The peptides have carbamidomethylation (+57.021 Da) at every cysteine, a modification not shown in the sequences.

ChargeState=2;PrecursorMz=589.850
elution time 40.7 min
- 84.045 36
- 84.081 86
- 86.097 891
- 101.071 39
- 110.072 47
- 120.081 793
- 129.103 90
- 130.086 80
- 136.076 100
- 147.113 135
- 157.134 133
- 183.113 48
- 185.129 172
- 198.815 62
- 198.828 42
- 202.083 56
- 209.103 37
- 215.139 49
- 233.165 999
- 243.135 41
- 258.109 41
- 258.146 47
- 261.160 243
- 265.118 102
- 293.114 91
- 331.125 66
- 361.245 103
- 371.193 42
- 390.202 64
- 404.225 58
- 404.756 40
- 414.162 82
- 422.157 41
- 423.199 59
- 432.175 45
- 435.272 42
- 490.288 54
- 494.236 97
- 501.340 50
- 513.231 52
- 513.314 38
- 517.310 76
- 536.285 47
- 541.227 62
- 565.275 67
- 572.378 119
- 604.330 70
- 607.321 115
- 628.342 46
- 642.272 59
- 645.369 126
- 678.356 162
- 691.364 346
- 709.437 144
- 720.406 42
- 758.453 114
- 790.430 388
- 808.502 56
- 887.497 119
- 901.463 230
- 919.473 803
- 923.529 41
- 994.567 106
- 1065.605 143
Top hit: IAADVHALLQK [0.99]
Modifications: none; Intensity explained: 33%; Neutral mass: 1177.685 Da; Order not fixed by the main ion series: L8-Q10
Peak labels:
  147.113 y1
  501.340 y4
  572.378 y5
  709.437 y6
  808.502 y7
  404.756 y7++
  923.529 y8
  994.567 y9
  1065.605 y10
  185.129 b2
  371.193 b4
  607.321 b6
  678.356 b7
  129.103 y1-H2O
  130.086 y1-NH3
  258.146 y2-NH3
  157.134 a2
  258.109 internal AAD
  423.199 internal ADVH
  435.272 internal HALL
  84.045 Q-NH3 immonium
  84.081 K-NH3 immonium
  86.097 L/I immonium
  101.071 Q immonium
  110.072 H immonium
Further peaks fit a co-eluting peptide: FIEVSNETIK/2 at m/z 590.32, with b2 261.160, y3 361.245, b3 390.202, y4 490.288, y5 604.330, y6 691.364, y7 790.430, y8 919.473

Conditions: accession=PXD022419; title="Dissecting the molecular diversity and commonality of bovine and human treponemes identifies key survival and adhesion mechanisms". The sample: organism: Treponema phagedenis; material: cell pellet. The protease here was trypsin. Note that the instrument was Q Exactive.